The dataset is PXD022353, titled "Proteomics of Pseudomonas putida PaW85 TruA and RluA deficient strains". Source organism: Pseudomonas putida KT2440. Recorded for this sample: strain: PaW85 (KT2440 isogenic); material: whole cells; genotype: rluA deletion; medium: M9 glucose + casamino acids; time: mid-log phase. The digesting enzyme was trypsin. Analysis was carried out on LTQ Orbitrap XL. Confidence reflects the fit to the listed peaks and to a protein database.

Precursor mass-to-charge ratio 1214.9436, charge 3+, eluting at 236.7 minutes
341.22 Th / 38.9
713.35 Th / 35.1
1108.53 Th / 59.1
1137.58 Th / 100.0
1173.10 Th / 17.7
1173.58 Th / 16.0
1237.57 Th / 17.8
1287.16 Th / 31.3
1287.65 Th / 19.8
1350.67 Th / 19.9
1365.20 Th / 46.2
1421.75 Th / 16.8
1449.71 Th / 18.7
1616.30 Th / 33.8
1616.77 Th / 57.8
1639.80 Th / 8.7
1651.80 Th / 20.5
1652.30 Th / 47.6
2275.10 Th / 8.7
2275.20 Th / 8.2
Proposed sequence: VLQAGGDC[Carbamidomethyl]LGVDLAPGTYHGLVVLEPDSILFEC[Carbamidomethyl]K [0.90]
Theoretical neutral mass: 3641.8110 Da; Error: -0.5 ppm; Explained intensity: 75%; Bond coverage: 11 of 33; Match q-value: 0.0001; Organism: Pseudomonas putida; Neutral mass: 3641.809 Da; Order not fixed by the main ion series: V1-Q3, G5-C8, G10-V11, D12-L13, P15-V22, P26-K34
Ions assigned:
mz,ion
1108.53,y9
1237.57,y10 +E
1350.67,y11 +L
1449.71,y12 +V
1137.58,y20^2
1173.10,y21^2 +A
1287.16,y23^2 +DL
1365.20,y25^2 +GV
1421.75,y26^2 +L
1616.30,y30^2
1651.80,y31^2 +A
341.22,b3 +VLQ
1652.30,y31^2 13C